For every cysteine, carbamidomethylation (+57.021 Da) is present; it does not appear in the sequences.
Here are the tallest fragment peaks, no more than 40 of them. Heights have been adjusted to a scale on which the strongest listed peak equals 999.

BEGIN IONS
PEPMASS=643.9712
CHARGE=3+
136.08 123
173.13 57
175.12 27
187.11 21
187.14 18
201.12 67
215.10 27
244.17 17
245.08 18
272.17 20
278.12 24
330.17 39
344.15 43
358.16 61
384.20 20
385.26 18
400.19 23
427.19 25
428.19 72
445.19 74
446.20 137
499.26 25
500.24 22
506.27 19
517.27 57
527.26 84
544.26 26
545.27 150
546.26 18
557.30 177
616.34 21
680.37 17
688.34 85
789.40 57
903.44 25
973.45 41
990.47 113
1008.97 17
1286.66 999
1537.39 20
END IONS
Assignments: 175.12 = y1; 272.17 = y2; 385.26 = y3; 557.30 = y5; 688.34 = y6; 789.40 = y7; 903.44 = y8; 990.47 = y9; 545.27 = y10++; 973.45 = y9-NH3; 546.26 = b5-H2O; 136.08 = imm Y
Interpretation: YGETIYNVSNTMGDIPR 99%
PTMs: none | Monoisotopic mass: 1928.8938 Da | Backbone bonds with an ion: 9 of 16 | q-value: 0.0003 | Neutral mass: 1928.892 Da

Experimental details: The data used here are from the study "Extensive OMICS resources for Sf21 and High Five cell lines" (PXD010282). Organisms in this study: Spodoptera frugiperda and Trichoplusia ni. Recorded for this sample: strain: High Five; material: cells; extract: tryptic peptides, high pH reversed-phase prefractionated; method: MaxQuant Andromeda peak list, HCD FTMS. The proteins underwent trypsin digestion. Fragments with a clear isotope pattern were recalculated as singly charged ions.